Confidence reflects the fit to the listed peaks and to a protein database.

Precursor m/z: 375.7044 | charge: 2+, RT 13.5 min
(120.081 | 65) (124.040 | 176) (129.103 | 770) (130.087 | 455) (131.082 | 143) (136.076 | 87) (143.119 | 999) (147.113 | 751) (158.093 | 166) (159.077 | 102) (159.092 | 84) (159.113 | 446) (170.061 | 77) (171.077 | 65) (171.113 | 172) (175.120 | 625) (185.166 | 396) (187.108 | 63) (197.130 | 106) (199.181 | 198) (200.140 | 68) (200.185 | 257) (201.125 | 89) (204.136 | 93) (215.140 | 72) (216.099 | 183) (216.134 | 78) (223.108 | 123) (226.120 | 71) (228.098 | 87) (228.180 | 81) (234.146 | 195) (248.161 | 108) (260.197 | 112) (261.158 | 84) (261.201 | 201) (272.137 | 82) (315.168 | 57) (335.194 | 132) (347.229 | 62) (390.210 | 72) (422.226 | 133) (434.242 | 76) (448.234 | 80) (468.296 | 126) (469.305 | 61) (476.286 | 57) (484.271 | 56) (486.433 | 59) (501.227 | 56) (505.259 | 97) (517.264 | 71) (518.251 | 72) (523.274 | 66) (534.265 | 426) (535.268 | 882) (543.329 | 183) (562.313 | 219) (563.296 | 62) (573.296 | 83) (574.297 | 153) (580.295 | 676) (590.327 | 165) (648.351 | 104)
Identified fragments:
* 129.103 = y1-H2O
* 130.087 = y1-NH3
* 143.119 = a2
* 147.113 = y1
* 171.113 = b2
* 200.140 = a3
* 216.134 = y2-H2O
* 234.146 = y2
* 335.194 = y3
* 422.226 = y4
* 505.259 = y5-H2O
* 517.264 = b6
* 523.274 = y5
* 580.295 = y6
Suggested sequence: GLGTSTSK (0.99)
Chemical formula: C30H55N9O13
Monoisotopic mass: 749.3919 Da
Precursor mass error: +3.1 ppm
Matched intensity: 38%
Bond coverage: 6 of 7
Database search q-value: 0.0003
From protein: DNA topoisomerase 2-alpha (TOP2A, P11388)
Order taken from the database: G1-L2

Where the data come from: Source species: Homo sapiens. The sample: strain: HEK293T; material: cells; genotype: SFB tag knock-in at endogenous RIF1 N-terminus; treatment: bait: SFB-RIF1; extract: chromatin fraction, tandem affinity purification. The protein sample was treated with trypsin for digestion. How were the spectra acquired? On Q Exactive HF, using HCD.